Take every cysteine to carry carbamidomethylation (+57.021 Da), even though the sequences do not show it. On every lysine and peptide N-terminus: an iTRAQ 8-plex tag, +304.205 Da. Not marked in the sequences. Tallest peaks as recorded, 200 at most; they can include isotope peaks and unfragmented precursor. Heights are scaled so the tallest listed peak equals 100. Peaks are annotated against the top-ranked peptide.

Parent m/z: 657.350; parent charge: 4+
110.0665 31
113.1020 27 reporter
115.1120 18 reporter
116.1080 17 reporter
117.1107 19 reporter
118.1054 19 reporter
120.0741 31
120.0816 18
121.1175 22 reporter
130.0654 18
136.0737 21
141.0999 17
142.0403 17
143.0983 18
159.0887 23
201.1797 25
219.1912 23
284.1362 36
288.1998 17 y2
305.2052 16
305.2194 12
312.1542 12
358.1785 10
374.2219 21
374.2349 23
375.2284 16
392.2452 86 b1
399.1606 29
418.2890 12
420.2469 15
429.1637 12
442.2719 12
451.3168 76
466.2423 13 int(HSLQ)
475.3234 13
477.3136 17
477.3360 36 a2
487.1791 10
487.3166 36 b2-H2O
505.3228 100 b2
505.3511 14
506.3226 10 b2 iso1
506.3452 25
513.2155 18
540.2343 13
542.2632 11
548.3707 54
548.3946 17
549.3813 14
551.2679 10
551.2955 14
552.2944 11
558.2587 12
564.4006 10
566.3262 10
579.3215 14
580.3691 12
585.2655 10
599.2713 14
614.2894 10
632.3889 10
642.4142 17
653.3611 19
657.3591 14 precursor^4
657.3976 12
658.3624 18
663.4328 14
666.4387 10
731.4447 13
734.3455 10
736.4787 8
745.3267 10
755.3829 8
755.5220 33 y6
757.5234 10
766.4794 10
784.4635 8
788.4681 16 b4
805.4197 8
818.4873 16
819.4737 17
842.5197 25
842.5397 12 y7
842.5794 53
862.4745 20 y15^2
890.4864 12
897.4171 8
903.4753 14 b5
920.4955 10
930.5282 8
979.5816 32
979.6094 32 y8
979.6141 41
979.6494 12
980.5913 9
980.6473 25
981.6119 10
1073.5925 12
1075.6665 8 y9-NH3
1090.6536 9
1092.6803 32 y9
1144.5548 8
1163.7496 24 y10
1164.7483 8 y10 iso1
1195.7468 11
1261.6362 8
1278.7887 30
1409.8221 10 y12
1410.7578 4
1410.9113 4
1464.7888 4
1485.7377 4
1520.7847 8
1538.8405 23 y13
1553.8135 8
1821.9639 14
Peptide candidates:
1. SLPWDNAEMDAIHSLQLILR - 99%
Modifications: only the fixed ones
Formula: C110[13C]7H188N31[15N]O34S
Theoretical neutral mass: 2625.3892 Da
Backbone bonds with an ion: 12 of 19
Source protein: Phytochrome (phyB, A0A109NWZ2)
Position in protein: 589-608
Measured neutral mass: 2625.371 Da

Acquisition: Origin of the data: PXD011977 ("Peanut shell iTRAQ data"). The sample was prepared from Arachis hypogaea. The sample: run type: fraction series; material: shell; extract: high-pH reversed-phase peptide fraction; itraq channels: mixed treatment conditions. Enzyme: trypsin. Spectra were acquired on TripleTOF 5600.